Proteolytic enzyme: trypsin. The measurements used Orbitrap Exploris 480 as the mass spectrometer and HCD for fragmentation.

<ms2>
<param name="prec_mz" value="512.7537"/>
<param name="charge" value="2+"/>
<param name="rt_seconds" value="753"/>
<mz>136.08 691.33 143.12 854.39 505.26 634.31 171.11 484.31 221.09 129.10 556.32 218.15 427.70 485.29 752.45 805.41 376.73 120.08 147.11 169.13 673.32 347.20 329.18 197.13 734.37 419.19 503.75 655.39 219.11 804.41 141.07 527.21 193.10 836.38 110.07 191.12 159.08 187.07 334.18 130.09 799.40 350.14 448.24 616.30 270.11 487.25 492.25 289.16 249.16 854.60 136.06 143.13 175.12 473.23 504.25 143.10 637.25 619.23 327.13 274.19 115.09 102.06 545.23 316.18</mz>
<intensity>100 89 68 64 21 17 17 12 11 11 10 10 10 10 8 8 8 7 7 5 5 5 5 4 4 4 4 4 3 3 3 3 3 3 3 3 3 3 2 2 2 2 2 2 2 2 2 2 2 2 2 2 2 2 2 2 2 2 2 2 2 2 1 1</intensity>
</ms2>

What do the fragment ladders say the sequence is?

Precursor m/z 512.7537, charge 2+, neutral mass 1023.493 Da.

y series, read from the C-terminus, starting from water plus a proton (19.018):
y1 147.11: +128.09 = K
y2 218.15: +71.04 = A
y3 347.20: +129.05 = E
y4 448.24: +101.04 = T
y5 505.26: +57.02 = G
y6 634.31: +129.05 = E
y7 691.33: +57.02 = G
y8 854.39: +163.06 = Y
Remaining mass between the last y ion and MH+: 170.11 = perhaps A + V, or G + L/I (order unknown)

Reading the b ions from the N-terminus, with a proton (1.007) as the start:
b2 171.11: +170.10 = perhaps A + V, or G + L/I (order unknown)
b3 334.18: +163.07 = Y

That gives <170.10>YGEGTEAK; these steps do not settle the rest.

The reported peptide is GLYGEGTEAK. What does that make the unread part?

Gap 170.10 -> GL (170.106)
Total: 1023.487 Da calculated, 1023.493 Da from the precursor.

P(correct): 99%
Marked peaks: 136.08 is imm Y | 691.33 is y_7+ | 143.12 is a_2+ | 854.39 is y_8+ | 505.26 is y_5+ | 634.31 is y_6+ | 171.11 is b_2+ | 221.09 is int. YG | 129.10 is y_1-H2O+ | 218.15 is y_2+ | 427.70 is y_8++ | 147.11 is y_1+ | 673.32 is y_7-H2O+ | 347.20 is y_3+ | 329.18 is y_3-H2O+ | 419.19 is y_8-NH3++ | 503.75 is parent-H2O++ | 193.10 is int. YG-CO | 836.38 is y_8-H2O+ | 187.07 is int. GE | 334.18 is b_3+ | 130.09 is y_1-NH3+ | 350.14 is int. YGE | 448.24 is y_4+ | 616.30 is y_6-H2O+ | 487.25 is y_5-H2O+ | 102.06 is imm E
Probably co-isolated: GTDPVAVNPR, 2+, precursor 513.27. Ions: 159.08 is b_2+ | 175.12 is y_1+ | 485.29 is y_4+ | 556.32 is y_5+ | 655.39 is y_6+ | 752.45 is y_7+